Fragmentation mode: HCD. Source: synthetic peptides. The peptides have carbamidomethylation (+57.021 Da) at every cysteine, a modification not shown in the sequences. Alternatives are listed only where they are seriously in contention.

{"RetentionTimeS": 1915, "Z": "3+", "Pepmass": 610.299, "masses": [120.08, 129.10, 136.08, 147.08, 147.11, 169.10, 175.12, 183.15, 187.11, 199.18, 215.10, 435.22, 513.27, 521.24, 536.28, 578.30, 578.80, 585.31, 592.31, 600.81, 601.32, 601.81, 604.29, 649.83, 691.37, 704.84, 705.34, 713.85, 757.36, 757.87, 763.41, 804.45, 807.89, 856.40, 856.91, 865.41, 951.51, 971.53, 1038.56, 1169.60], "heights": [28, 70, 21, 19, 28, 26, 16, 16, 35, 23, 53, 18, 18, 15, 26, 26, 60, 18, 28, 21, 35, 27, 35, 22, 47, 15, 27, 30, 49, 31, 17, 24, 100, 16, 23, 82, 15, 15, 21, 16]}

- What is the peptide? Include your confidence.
  VDTSQEMSFLSSNKQK [very high]

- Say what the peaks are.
  120.08: imm(F) | 129.10: y1-H2O | 147.11: y1 | 187.11: a2 | 215.10: b2 | 435.22: int. SFLS | 585.31: y10 2+ | 604.29: precursor-H2O 3+ | 649.83: y11 2+ | 691.37: y6 | 704.84: y12-H2O 2+ | 705.34: y12-NH3 2+ | 713.85: y12 2+ | 804.45: y7 | 807.89: y14 2+ | 856.40: y15-H2O 2+ | 865.41: y15 2+ | 1038.56: y9 | 1169.60: y10

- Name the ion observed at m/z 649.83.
  The annotation at m/z 649.83 is y11 2+, which stands for the last 11 residues (EMSFLSSNKQK), charge 2+.